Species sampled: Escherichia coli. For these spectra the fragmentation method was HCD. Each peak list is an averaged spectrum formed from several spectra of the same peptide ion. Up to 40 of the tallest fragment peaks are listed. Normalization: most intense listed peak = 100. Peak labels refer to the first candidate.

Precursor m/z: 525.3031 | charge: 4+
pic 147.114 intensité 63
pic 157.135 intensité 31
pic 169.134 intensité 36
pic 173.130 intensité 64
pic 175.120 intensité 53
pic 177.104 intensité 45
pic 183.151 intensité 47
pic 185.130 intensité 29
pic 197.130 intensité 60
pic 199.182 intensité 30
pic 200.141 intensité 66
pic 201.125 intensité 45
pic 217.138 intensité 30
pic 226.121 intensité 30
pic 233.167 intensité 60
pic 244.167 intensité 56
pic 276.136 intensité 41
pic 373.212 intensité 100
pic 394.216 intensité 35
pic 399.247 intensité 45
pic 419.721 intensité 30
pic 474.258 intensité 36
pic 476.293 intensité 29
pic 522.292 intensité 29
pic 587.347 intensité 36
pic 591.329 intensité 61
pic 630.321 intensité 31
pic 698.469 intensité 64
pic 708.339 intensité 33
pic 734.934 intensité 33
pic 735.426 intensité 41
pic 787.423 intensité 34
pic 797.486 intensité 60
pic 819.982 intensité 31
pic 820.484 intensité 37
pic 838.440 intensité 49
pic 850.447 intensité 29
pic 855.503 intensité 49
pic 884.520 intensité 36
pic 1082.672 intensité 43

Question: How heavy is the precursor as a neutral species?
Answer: 2097.183 Da, which is the difference m/z − 1.00728 multiplied by 4.

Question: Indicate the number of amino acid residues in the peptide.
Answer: Residue count: 21.

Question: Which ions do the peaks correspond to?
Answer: y1 +K (147.114), y3 +PE (373.212), y4 +T (474.258), y5 +L (587.347), y7 +PL (797.486), y7++ (399.247), y8 +S (884.520), y14++ (734.934), y16++ +AV (819.982), y17++ +A (855.503), b3 +AGF (276.136), y14++ isotope (735.426), y16++ isotope (820.484)

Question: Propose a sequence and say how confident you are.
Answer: AGFLAAVAKGEAKSPLLTPEK [confident]

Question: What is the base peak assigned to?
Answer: The identity of the m/z 373.212 peak is y3: the last 3 residues (PEK), charge 1+.